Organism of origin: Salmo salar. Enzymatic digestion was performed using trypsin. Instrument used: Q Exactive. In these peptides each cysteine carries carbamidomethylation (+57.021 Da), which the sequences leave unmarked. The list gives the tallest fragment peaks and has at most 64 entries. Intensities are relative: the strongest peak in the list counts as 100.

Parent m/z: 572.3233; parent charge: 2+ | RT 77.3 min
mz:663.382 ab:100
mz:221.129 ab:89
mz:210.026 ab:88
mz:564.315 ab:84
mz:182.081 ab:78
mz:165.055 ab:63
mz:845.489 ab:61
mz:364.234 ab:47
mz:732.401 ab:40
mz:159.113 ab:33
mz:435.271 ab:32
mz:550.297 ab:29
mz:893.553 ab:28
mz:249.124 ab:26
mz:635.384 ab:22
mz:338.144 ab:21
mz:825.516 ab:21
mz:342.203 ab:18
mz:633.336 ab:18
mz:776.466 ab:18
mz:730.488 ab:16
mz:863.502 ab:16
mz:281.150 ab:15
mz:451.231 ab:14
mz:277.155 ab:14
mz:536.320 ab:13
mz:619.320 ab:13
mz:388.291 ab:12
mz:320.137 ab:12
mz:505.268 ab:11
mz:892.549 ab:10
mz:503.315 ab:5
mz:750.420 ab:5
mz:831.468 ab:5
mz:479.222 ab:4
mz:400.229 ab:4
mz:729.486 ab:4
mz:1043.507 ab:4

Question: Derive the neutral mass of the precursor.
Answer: Taking the proton mass 1.00728 off the m/z and then multiplying by 2 gives 1142.632 Da.

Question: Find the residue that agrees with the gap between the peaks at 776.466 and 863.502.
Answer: The difference is 87.036, which corresponds to serine (S), residue mass 87.032.

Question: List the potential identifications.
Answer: ILHAEVISVY
Match probability: 99%

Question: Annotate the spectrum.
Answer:
y_1 182.08
y_2 281.15
int(HAE-H2O) 320.14
int(HAE) 338.14
int(EVI) 342.20
b_3 364.23
b_4 435.27
int(LHAE) 451.23
a_5 536.32
b_5 564.32
a_6 635.38
b_6 663.38
b_7 776.47
b_8-H2O 845.49
b_8 863.50

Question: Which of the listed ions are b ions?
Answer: b3, b4, b5, b6, b7 and b8.

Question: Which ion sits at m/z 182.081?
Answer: The peak at m/z 182.081 is y_1: the last residue (Y), charge 1+.

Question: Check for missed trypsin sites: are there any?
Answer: Count: 0.

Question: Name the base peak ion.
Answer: Assignment for m/z 663.382: b_6, i.e. the first 6 residues (ILHAEV), charge 1+.